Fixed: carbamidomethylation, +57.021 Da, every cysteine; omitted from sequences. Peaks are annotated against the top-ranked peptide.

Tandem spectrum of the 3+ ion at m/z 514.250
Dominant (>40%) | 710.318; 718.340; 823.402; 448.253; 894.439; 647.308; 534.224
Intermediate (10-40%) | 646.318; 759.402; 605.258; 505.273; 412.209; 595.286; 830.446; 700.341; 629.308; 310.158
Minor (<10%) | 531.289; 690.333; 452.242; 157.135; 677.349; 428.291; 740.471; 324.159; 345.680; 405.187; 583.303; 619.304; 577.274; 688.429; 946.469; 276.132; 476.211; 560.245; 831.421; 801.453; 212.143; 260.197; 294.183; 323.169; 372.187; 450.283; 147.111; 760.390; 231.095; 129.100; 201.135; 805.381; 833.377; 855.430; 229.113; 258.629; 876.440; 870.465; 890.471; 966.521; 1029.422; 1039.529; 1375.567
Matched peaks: 147.111 is y1 +K; 294.183 is y2 +F; 448.253 is y4 +PG; 595.286 is y5 +M[Oxidation]; 710.318 is y6 +D; 823.402 is y7 +L; 412.209 is y7²⁺; 894.439 is y8 +A; 405.187 is b3 +M[Oxidation]KE; 534.224 is b4 +E; 647.308 is b5 +I; 324.159 is b5²⁺; 718.340 is b6 +A; 831.421 is b7 +L; 946.469 is b8 +D; 646.318 is y6-CH4SO; 759.402 is y7-CH4SO; 805.381 is y7-H2O; 830.446 is y8-CH4SO; 876.440 is y8-H2O; 629.308 is b5-H2O; 700.341 is b6-H2O
Assignment: M[Oxidation]KEEIALDM[Oxidation]PGFK
Match confidence: 0.99
Mods: oxidation on M1 and oxidation on M9 | Molecular formula: C67H109N15O22S2 | Calculated monoisotopic mass: 1539.7313 Da | Explained intensity: 71% | Bonds covered: 9 of 12 | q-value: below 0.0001 | Neutral mass: 1539.728 Da | Order taken from the database: M1-E3, P10-G11

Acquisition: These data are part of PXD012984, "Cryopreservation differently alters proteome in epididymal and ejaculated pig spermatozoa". The sample was prepared from Sus scrofa domesticus. Sample conditions: material: spermatozoa. Cleavage enzyme: trypsin. Measurements were performed with TripleTOF 5600 as the instrument.